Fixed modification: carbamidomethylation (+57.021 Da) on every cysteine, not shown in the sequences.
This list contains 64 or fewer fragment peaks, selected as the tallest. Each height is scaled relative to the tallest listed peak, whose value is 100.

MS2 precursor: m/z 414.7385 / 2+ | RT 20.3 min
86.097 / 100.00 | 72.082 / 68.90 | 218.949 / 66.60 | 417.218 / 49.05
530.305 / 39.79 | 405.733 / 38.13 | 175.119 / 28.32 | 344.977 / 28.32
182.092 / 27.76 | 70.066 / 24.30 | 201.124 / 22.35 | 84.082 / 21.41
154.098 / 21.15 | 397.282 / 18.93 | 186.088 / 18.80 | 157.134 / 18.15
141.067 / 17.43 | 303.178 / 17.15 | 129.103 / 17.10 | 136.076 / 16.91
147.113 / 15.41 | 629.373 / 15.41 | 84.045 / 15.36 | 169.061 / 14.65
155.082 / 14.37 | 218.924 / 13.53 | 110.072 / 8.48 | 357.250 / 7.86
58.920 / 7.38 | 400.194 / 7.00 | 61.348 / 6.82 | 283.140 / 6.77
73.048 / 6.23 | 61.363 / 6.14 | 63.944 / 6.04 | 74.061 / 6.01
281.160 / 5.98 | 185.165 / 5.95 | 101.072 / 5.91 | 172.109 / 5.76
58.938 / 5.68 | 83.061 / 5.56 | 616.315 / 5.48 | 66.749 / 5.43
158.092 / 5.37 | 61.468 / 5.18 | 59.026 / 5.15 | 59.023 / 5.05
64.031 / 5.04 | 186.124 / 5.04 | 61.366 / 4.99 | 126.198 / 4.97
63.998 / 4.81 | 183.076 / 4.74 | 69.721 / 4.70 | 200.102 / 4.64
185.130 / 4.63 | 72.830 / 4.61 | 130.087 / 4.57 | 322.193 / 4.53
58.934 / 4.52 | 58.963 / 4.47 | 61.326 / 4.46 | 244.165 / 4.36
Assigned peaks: y1 175.119, y2 303.178, y3 417.218, y4 530.305, y5 629.373, b2 200.102, y1-NH3 158.092, y3-NH3 400.194, b2-H2O 182.092, b2-NH3 183.076, b3-H2O 281.160, a1 101.072, a2 172.109, precursor-H2O(2+) 405.733, imm(V) 72.082, imm(Q-NH3) 84.045, imm(L/I) 86.097
Hits:
1) QAVINQR (98%)
Modifications: none
Elemental formula: C34H61N13O11
Theoretical neutral mass: 827.4613 Da
Precursor error: +1.3 ppm
Share of listed intensity explained: 46%
Organism: Drosophila melanogaster
Measured neutral mass: 827.462 Da

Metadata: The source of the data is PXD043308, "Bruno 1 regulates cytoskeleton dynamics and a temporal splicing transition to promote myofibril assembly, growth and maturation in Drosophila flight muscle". Sample from Drosophila melanogaster. The sample: material: flight muscle. Proteolysis was carried out with trypsin. MS instrument: Q Exactive HF | fragmentation: HCD.